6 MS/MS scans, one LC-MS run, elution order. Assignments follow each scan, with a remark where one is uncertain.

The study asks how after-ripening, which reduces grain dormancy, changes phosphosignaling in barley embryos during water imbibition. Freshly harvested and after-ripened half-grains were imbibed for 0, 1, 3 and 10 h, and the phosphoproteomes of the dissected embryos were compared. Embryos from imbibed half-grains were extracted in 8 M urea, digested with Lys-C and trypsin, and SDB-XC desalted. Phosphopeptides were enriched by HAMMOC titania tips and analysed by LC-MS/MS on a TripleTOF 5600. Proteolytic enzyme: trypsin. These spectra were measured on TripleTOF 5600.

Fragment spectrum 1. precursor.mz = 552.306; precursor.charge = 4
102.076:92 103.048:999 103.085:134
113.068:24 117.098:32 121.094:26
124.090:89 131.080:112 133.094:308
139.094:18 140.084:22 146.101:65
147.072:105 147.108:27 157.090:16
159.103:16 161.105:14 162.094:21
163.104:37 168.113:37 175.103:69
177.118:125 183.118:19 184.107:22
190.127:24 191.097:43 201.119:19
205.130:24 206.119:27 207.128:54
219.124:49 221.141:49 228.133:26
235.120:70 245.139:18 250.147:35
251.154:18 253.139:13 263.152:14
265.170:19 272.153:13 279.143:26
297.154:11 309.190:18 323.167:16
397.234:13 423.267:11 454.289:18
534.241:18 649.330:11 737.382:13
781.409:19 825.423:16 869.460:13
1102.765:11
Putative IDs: unassigned
Measured neutral mass: 2205.195 Da

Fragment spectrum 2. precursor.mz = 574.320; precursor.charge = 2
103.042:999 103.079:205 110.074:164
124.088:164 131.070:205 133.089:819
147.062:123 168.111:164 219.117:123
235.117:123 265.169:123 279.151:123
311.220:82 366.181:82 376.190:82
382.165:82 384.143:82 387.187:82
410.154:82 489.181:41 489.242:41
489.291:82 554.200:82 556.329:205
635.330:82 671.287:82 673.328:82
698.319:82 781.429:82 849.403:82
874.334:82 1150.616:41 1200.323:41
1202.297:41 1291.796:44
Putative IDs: unknown
Measured neutral mass: 1146.625 Da

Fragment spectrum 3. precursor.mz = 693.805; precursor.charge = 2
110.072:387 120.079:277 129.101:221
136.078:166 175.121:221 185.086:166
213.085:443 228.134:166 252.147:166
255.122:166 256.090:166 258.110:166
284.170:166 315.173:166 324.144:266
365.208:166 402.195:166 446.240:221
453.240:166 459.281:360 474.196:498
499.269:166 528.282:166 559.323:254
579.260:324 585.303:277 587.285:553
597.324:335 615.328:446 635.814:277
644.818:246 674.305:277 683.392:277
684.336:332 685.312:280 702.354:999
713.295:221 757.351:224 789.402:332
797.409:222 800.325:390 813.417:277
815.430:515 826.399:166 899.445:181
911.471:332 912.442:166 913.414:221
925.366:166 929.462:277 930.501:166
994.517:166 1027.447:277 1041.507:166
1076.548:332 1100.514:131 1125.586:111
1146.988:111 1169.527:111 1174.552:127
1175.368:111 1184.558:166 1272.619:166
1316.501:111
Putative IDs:
#1 DPFNLSSS[+79.9663]INGR 0.90
#2 DPFNLSS[+79.9663]SINGR 0.05
The site of the modification is ambiguous.
Measured neutral mass: 1385.595 Da
Annotation, taking the likeliest candidate: immonium F at 120.079 | y1 at 175.121 | b2 at 213.085 | int. NL at 228.134 | int. NLSS at 402.195 | b4 at 474.196 | y5-H3PO4 at 528.282 | y10-NH3^2+ at 579.260 | b5 at 587.285 | y6-H3PO4 at 615.328 | precursor-H3PO4^2+ at 644.818 | b6 at 674.305 | y7-H3PO4 at 702.354 | y6 at 713.295 | y7 at 800.325 | y8-H3PO4 at 815.430 | y8 at 913.414 | y9-H3PO4 at 929.462 | y9 at 1027.447 | y10-H3PO4 at 1076.548

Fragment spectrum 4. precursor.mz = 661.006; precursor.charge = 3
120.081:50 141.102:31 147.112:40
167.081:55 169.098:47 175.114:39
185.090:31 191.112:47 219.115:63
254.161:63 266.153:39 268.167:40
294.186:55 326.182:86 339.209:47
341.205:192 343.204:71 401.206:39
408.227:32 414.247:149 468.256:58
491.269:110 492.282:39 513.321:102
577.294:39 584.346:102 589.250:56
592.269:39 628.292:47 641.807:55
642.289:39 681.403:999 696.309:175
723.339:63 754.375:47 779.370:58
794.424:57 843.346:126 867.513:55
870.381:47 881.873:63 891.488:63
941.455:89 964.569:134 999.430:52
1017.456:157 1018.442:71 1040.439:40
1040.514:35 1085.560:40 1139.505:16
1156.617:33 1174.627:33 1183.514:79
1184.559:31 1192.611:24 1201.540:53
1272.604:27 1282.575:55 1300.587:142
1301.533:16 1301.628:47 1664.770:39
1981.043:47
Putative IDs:
#1 RPAPS[+79.9663]PPSFPSVPAVAPAR 0.98
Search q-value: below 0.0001; Measured neutral mass: 1979.996 Da
Annotation: immonium F at 120.081 | int. PA-CO at 141.102 | int. PA at 169.098 | b2 at 254.161 | int. VPA at 268.167 | y3-NH3 at 326.182 | y7^2+ at 341.205 | y3 at 343.204 | y4 at 414.247 | b5-H3PO4 at 491.269 | y5 at 513.321 | y6 at 584.346 | b5 at 589.250 | b11-H2O^2+ at 592.269 | b12-H2O^2+ at 641.807 | b12-NH3^2+ at 642.289 | y7 at 681.403 | y9 at 867.513 | b8 at 870.381 | y10 at 964.569 | b9-H2O at 999.430 | b9 at 1017.456 | b11-H2O at 1183.514 | b11 at 1201.540 | b12-H2O at 1282.575 | b12 at 1300.587

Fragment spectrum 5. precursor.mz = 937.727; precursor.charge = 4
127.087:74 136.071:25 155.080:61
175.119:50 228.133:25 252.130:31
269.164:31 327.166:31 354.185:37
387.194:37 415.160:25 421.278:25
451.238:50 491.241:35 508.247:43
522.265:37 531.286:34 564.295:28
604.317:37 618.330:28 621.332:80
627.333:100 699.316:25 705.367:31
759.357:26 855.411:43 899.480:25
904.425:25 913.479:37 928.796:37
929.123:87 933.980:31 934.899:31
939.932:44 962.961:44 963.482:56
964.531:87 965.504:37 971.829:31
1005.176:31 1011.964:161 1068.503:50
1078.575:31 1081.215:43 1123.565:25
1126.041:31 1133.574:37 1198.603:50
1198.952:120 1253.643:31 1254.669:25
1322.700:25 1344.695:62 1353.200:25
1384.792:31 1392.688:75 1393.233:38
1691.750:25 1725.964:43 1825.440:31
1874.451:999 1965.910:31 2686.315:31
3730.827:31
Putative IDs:
#1 GPPQQINTKPPLLNNLGSASNVSS[+79.9663]PIAVNSERPDR 0.80
#2 GPPQQINTKPPLLNNLGSASNVS[+79.9663]SPIAVNSERPDR 0.15
The site of the modification is ambiguous.
Measured neutral mass: 3746.879 Da
Annotation, taking the likeliest candidate: a2 at 127.087 | b2 at 155.080 | y1 at 175.119 | int. IN at 228.133 | b3 at 252.130 | y3 at 387.194 | int. PPLL at 421.278 | b5 at 508.247 | y9^2+ at 522.265 | b10^2+ at 531.286 | b6-NH3 at 604.317 | y11-H2O^2+ at 618.330 | b6 at 621.332 | y11^2+ at 627.333 | y13-H3PO4^2+ at 705.367 | y7-H2O at 855.411 | y16^2+ at 904.425 | y26^3+ at 928.796 | y26^3+ isotope at 929.123 | y17^2+ at 939.932 | y19-H3PO4^2+ at 962.961 | b9 at 964.531 | y28^3+ at 1005.176 | y19^2+ at 1011.964 | y20^2+ at 1068.503 | y31^3+ at 1123.565 | y22-H3PO4^2+ at 1133.574 | y33^3+ at 1198.603 | y11 at 1253.643 | b12-NH3 at 1254.669 | y12-H3PO4 at 1322.700 | b26-NH3^2+ at 1344.695 | b26^2+ at 1353.200 | b13 at 1384.792 | y26^2+ at 1392.688 | b16 at 1725.964 | precursor^2+ at 1874.451 | y18 at 1965.910

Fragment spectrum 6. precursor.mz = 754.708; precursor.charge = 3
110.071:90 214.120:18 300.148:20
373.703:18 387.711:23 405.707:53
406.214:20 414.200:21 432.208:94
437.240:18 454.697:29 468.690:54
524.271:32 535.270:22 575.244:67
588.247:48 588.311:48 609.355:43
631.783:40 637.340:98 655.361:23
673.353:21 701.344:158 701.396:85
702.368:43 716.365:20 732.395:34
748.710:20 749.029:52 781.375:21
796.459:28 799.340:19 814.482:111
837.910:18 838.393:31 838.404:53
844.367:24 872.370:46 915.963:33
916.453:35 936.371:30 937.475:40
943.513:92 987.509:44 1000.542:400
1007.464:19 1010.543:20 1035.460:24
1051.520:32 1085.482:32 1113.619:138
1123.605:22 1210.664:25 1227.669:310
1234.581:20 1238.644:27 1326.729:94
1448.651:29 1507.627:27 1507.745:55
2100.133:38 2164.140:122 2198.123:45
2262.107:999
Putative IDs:
#1 TM[+15.9949]RNS[+79.9663]LHVNLGEILRPGGTT 0.65
#2 T[+79.9663]M[+15.9949]RNSLHVNLGEILRPGGTT 0.30
The site of the modification is ambiguous.
Measured neutral mass: 2261.102 Da
Annotation, taking the likeliest candidate: immonium H at 110.071 | int. VN at 214.120 | y5-H2O at 414.200 | y5 at 432.208 | b7^2+ at 468.690 | b9^2+ at 575.244 | b5-H3PO4 at 588.247 | y6 at 588.311 | b10^2+ at 631.783 | y13-NH3^2+ at 655.361 | b6-H3PO4 at 701.344 | y7 at 701.396 | y14^2+ at 732.395 | precursor-H2O^3+ at 748.710 | precursor-NH3^3+ at 749.029 | b13^2+ at 781.375 | y8-H2O at 796.459 | y8 at 814.482 | b14^2+ at 837.910 | b7-H3PO4 at 838.404 | b15^2+ at 915.963 | b7 at 936.371 | b8-H3PO4 at 937.475 | y9 at 943.513 | y10 at 1000.542 | b8 at 1035.460 | b9-H3PO4 at 1051.520 | b9-CH4SO at 1085.482 | y11 at 1113.619 | y12-NH3 at 1210.664 | y12 at 1227.669 | y13 at 1326.729 | b12 at 1448.651 | precursor at 2262.107